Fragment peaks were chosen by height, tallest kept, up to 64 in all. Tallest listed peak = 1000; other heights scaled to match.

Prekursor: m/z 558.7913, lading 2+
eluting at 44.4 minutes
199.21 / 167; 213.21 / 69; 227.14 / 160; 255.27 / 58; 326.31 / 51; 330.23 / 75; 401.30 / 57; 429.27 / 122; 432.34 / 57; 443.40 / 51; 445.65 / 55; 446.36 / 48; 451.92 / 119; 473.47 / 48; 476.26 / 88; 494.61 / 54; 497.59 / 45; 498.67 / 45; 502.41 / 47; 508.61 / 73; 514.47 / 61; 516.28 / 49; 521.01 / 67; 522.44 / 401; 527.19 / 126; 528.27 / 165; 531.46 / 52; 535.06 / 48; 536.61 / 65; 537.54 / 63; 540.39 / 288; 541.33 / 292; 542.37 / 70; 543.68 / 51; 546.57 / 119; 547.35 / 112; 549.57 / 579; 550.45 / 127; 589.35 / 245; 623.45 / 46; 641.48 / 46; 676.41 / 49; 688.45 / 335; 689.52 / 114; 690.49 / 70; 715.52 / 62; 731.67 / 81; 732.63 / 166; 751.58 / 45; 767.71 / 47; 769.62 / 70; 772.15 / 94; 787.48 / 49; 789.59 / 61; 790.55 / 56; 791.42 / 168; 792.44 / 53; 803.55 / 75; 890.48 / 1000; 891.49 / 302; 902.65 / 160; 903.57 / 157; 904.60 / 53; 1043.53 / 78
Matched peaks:
y_4	476.26
y_5	589.35
y_6	688.45
y_7	787.48
y_8	902.65
y_8^2	451.92
b_3	330.23
b_4	429.27
b_5	528.27
b_6	641.48
b_6-18	623.45
a_4	401.30
p-18^2	549.57
y_6 iso1	689.52
Top candidate: VDDVVIDDVK
Est. probability: 98%
Calculated mass: 1115.5710 Da; Precursor error: -2.7 ppm; Explained intensity: 28%; Cleavages seen: 5 of 9; Order not fixed by the main ion series: V1-D2, D7-K10

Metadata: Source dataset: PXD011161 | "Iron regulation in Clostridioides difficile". The sample was taken from Clostridioides difficile 050-P50-2011. The study examines how Clostridioides difficile adapts to iron limitation and what role the ferric uptake regulator Fur plays, using transcriptomics, proteomics and metabolomics. Wild type and a fur mutant were grown in minimal medium with low (0.2 µM) or high (15 µM) iron and harvested in exponential phase. Cells lysed by sonication in urea/thiourea/CHAPS buffer, acetone precipitation, SDS-PAGE with lanes cut into 10 slices, in-gel trypsin digestion; nanoLC (self-packed C18, 80 min acetic acid/acetonitrile gradient) on an Orbitrap Elite. Sample conditions: material: cells (cytoplasmic proteome); genotype: wild type; treatment: high iron; dose: 15 µM iron; time: exponential growth phase; medium: Clostridium difficile minimal medium (CDMM). Cleaved with trypsin. The instrument was LTQ Orbitrap Elite, and the fragmentation method was CID. Expect fragment mass errors of up to 0.5 m/z.